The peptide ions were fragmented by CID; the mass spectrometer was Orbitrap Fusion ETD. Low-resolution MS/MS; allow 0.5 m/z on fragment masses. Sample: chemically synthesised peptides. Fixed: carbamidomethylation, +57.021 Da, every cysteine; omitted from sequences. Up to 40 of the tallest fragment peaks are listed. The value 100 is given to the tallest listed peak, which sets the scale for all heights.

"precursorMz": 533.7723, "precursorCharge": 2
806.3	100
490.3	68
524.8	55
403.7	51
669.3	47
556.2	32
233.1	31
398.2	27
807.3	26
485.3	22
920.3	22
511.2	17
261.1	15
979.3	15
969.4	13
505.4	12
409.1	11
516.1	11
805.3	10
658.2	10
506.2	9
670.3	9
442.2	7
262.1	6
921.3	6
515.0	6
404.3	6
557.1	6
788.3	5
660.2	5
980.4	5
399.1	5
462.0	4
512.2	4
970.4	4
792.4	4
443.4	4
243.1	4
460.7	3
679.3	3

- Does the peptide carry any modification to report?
  None.

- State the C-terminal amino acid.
  Lysine (K)

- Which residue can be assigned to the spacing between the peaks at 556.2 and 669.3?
  A residue mass of 113.1, that of leucine or isoleucine (L/I), matches the observed gap of 113.1.

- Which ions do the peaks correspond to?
  262.1 y2 +DK, 409.1 y3 +F, 556.2 y4 +F, 669.3 y5 +I, 806.3 y6 +H, 403.7 y6^2, 969.4 y7 +Y, 485.3 y7^2, 261.1 b2 +PY, 398.2 b3 +H, 511.2 b4 +I, 658.2 b5 +F, 805.3 b6 +F, 920.3 b7 +D, 460.7 b7^2, 243.1 b2-18, 233.1 a2, 524.8 precursor-18^2, 399.1 b3 13C, 512.2 b4 13C, 557.1 y4 13C, 670.3 y5 13C, 807.3 y6 13C, 921.3 b7 13C, 970.4 y7 13C

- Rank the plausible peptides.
  PYHIFFDK
Assignment confidence: 0.99

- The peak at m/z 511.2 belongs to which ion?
  m/z 511.2 = b4; the first 4 residues (PYHI), charge 1+.

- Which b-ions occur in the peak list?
  b2, b3, b4, b5, b6 and b7.

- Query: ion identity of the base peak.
  Ion y6 is the peak at m/z 806.3: the last 6 residues (HIFFDK), charge 1+.